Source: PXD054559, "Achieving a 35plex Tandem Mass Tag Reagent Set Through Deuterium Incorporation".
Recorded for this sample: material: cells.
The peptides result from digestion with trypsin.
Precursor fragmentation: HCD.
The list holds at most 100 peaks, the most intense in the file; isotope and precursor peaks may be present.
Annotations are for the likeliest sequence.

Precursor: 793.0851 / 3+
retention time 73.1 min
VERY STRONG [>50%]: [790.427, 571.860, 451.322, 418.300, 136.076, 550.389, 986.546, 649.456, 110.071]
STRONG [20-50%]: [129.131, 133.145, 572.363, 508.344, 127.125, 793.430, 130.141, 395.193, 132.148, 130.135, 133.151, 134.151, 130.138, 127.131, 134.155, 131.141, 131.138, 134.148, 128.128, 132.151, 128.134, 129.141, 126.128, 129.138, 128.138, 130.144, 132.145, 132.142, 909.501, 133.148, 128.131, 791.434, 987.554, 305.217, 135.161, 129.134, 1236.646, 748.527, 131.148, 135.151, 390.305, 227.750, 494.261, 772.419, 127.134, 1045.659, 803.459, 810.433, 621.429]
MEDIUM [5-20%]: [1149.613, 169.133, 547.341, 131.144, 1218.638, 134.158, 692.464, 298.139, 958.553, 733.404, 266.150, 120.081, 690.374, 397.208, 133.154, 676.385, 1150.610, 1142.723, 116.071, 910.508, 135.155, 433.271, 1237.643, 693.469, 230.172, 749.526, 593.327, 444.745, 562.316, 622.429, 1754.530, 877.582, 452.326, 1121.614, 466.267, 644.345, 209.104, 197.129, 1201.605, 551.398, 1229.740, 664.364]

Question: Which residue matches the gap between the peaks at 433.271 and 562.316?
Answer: The distance between the peaks is 129.045, which fits the residue mass of glutamate (E), 129.043.

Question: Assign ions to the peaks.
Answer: y1 451.322; y2 508.344; y3 621.429; y4 692.464; b1 433.271; b2 562.316; b4 810.433; b5 909.501; b7 1201.605; y9-H2O^2+ 644.345; immonium H 110.071; immonium F 120.081; immonium Y 136.076; whole tag 305.217; reporter ion 126.128; reporter ion 127.125; reporter ion 127.131; reporter ion 127.134; reporter ion 128.128; reporter ion 128.131; reporter ion 128.134; reporter ion 128.138; reporter ion 129.131; reporter ion 129.134; reporter ion 129.138; reporter ion 129.141; reporter ion 130.135; reporter ion 130.138; reporter ion 130.141; reporter ion 130.144; reporter ion 131.138; reporter ion 131.141; reporter ion 131.144; reporter ion 131.148; reporter ion 132.142; reporter ion 132.145; reporter ion 132.148; reporter ion 132.151; reporter ion 133.145; reporter ion 133.148; reporter ion 133.151; reporter ion 133.154; reporter ion 134.148; reporter ion 134.151; reporter ion 134.155; reporter ion 134.158; reporter ion 135.151; reporter ion 135.155; reporter ion 135.161; y1 M+1 452.326; y3 M+1 622.429; y4 M+1 693.469; b5 M+1 910.508

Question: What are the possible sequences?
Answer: [TMTpro]-QETFVYEMESHAIGK[TMTpro]
How sure: 0.99

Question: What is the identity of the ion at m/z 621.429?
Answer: The peak at m/z 621.429 is y3: the last 3 residues (IGK), charge 1+.